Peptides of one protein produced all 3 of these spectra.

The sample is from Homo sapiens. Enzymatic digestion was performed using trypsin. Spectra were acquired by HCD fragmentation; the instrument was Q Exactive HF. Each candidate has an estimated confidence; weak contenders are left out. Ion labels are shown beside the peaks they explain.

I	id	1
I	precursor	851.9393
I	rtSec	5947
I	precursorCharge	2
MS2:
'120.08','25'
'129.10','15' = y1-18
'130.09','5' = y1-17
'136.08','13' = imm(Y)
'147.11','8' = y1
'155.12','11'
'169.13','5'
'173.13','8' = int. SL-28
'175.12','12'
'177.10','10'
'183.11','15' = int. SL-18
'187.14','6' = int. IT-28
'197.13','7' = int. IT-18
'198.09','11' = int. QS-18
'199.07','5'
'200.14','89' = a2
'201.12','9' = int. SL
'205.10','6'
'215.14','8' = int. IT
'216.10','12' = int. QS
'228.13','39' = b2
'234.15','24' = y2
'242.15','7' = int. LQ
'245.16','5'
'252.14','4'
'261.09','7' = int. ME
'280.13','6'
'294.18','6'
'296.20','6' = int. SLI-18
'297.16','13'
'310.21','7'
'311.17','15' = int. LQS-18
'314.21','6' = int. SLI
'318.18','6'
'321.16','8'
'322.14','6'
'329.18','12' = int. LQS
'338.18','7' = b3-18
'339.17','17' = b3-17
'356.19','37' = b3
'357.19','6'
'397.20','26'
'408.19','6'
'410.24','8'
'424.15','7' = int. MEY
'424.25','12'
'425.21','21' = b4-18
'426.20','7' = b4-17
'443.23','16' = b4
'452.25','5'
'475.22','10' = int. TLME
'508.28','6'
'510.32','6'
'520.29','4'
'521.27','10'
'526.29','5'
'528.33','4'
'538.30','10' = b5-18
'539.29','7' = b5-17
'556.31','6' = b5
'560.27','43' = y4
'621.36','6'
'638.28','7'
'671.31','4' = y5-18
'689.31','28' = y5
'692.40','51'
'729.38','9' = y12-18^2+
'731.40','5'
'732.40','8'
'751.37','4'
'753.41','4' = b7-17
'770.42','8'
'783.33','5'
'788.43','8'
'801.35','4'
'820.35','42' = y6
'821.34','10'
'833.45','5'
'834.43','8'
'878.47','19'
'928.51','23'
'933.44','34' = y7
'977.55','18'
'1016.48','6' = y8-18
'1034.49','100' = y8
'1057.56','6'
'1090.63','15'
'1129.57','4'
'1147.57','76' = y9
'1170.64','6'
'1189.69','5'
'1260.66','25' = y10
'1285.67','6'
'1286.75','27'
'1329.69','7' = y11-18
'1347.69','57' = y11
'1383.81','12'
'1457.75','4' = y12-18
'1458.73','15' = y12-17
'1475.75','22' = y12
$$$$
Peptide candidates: {"NLQSLITLMEYYSK": "almost certain"}

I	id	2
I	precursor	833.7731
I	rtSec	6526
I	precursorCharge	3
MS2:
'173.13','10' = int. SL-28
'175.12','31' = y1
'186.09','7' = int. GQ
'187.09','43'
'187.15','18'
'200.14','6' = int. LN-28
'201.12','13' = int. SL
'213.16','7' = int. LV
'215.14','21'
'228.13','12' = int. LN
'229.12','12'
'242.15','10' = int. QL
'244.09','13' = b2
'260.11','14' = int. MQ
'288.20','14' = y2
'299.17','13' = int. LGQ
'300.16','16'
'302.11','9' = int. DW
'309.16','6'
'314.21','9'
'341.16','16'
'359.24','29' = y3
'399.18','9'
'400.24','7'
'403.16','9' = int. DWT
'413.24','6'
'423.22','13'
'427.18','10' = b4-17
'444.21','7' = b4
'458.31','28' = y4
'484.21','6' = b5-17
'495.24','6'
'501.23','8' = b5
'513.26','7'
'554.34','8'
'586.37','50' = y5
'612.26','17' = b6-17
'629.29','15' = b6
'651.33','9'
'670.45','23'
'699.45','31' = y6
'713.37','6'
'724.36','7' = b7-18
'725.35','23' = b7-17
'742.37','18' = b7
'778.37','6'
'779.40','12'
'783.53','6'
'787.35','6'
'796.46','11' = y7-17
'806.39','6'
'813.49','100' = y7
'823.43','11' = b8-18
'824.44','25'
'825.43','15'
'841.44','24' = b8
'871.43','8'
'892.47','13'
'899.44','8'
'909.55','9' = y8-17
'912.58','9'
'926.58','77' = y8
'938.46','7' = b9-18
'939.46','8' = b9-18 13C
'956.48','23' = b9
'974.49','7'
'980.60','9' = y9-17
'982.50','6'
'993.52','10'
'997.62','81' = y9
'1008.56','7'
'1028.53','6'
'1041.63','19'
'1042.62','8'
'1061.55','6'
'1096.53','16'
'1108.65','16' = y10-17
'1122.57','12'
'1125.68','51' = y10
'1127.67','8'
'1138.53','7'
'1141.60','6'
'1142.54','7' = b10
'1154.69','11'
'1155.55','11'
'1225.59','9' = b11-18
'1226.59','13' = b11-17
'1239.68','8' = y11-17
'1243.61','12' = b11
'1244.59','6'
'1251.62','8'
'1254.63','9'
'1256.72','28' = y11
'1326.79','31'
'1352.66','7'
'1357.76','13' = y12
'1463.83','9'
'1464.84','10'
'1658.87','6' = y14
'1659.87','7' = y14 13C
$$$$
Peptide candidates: {"QDSLGQLVDWTMQALNLQVALR": "almost certain"}

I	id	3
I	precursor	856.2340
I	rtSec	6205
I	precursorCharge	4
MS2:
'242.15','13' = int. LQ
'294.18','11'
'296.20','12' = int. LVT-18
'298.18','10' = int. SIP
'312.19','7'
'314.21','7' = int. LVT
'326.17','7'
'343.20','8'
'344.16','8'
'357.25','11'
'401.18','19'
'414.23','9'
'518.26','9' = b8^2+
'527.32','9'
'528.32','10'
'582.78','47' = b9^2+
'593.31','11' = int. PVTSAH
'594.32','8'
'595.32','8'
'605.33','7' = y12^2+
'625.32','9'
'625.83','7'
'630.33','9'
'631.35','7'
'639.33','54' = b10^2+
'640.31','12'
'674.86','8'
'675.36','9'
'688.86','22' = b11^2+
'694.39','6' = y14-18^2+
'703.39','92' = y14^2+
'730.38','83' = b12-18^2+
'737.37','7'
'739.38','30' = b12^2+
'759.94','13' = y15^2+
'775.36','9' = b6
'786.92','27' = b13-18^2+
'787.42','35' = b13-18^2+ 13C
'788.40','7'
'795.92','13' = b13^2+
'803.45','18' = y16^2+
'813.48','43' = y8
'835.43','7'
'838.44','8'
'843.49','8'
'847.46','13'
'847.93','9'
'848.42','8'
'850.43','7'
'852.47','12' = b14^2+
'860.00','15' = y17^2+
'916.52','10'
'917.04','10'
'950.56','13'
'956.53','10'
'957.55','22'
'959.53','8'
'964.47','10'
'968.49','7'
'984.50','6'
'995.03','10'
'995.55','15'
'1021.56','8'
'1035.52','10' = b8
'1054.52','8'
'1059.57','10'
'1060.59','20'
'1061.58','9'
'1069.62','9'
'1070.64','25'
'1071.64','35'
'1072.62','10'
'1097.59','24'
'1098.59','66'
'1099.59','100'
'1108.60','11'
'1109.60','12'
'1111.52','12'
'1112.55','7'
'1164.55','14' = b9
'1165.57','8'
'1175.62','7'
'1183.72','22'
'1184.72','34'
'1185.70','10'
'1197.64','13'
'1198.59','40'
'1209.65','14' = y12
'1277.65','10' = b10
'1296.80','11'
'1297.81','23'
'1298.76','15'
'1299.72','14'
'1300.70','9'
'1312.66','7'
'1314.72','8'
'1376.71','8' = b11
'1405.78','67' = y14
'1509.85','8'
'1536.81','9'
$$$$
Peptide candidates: {"YLHSHHFLELVTLLLSIPVTSAHPGVLQATK": "almost certain"}

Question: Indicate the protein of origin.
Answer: Protein virilizer homolog (VIRMA, Q69YN4).